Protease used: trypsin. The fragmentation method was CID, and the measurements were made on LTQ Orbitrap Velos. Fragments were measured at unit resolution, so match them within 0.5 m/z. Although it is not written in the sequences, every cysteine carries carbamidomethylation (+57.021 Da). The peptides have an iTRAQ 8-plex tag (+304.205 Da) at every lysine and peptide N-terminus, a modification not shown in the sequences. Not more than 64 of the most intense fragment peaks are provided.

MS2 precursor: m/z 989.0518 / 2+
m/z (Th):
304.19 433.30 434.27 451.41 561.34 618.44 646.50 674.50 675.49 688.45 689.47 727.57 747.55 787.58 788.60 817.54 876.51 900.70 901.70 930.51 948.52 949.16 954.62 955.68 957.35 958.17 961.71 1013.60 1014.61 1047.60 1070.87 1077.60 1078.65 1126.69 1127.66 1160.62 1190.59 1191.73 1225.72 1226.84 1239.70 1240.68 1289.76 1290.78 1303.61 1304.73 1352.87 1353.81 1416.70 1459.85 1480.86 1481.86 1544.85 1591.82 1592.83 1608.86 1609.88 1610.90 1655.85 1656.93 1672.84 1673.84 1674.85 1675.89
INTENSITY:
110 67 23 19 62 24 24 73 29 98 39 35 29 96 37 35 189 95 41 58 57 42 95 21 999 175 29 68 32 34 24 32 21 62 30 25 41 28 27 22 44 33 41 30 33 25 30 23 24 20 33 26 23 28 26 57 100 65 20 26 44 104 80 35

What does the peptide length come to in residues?
14 residues long.

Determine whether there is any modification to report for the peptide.
Reportable modification: yes; oxidation on M6.

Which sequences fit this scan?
{"QQLLLM(+15.99)LEGLVDER": "99%"}

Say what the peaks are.
y2 304.19
b1 433.30
b1 13C 434.27
b2 561.34
a3 646.50
b3 674.50
b3 13C 675.49
y6 688.45
y6 13C 689.47
b4 787.58
b4 13C 788.60
y7 817.54
b5 900.70
b5 13C 901.70
y8 930.51
b6 1047.60
y9 1077.60
y9 13C 1078.65
b7 1160.62
y10 1190.59
y10 13C 1191.73
b8 1289.76
b8 13C 1290.78
b10 1459.85
y13 1544.85
b12-NH3 1656.93
b12 1673.84
b12 13C 1674.85

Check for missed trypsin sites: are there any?
Missed sites: 0.